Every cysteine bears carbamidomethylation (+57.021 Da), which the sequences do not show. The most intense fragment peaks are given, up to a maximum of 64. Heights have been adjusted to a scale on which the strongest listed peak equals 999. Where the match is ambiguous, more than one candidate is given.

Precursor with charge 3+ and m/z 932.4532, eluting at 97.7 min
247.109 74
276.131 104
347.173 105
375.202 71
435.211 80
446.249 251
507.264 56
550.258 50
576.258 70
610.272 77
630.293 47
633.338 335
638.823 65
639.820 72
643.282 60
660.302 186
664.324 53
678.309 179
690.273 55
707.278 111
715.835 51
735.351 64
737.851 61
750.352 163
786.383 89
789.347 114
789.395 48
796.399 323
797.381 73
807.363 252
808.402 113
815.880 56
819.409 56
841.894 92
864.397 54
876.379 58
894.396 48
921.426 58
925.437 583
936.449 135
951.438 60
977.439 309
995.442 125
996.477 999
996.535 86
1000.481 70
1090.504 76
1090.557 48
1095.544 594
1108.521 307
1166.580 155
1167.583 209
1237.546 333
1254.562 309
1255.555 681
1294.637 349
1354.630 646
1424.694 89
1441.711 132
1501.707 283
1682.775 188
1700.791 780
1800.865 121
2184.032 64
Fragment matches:
  247.109 internal M[Oxidation]V
  347.173 internal FQA
  375.202 internal VFQ
  507.264 internal IM[Oxidation]VF
  633.338 y5+
  638.823 y11-H2O++
  789.347 b9-H2O+
  796.399 y6+
  807.363 b9+
  876.379 b10-H2O+
  894.396 b10+
  925.437 y7+
  977.439 b11-H2O+
  995.442 b11+
  996.477 y8+
  1090.504 b12-H2O+
  1095.544 y9+
  1108.521 b12+
  1166.580 y10+
  1167.583 y10+ 13C
  1237.546 b13-H2O+
  1255.555 b13+
  1294.637 y11+
  1354.630 b14+
  1424.694 y12-NH3+
  1441.711 y12+
  1501.707 b15+
  1682.775 b17-H2O+
  1700.791 b17+
Match: VGGGYGSTQSTIM[Oxidation]VFQAVAEYWSNVK
Certainty: secure, 99%
Modified residues: oxidation on M13 | Elemental formula: C125H187N31O40S | Monoisotopic mass: 2794.3272 Da | Intensity explained: 72% | Bond coverage: 13 of 25 | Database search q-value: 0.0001

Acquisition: The digestion used trypsin. Acquisition instrument: timsTOF Pro.